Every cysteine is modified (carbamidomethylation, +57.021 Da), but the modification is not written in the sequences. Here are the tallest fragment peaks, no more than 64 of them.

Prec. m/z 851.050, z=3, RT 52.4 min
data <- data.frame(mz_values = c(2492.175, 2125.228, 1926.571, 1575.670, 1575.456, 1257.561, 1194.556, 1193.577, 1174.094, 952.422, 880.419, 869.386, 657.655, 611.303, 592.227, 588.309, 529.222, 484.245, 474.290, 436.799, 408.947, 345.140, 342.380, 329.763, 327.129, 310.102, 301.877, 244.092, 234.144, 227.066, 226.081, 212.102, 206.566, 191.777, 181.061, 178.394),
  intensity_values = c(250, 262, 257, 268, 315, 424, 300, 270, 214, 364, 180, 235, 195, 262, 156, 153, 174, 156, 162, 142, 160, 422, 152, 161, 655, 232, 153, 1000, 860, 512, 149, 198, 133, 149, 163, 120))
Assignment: DQTASELEEYKIQM(ox)EETFESK [90%]
Elemental formula: C108H167N25O44S
Monoisotopic mass: 2550.1319 Da
Backbone bonds with an ion: 6 of 20
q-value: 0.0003
Assigned peaks: 244.092 b2 | 234.144 y2 | 327.129 b3-H2O | 227.066 b2-NH3 | 1257.561 y10 | 345.140 b3 | 952.422 y8-CH4SO | 611.303 y5 | 869.386 y7 | 226.081 b2-H2O

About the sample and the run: The analysed material came from Schistosoma mansoni. Sample details: material: esophageal fragment of adult worm; time: adult, 45 days after mouse infection. Proteolytic enzyme: trypsin. What were the spectra measured on? Q Exactive HF.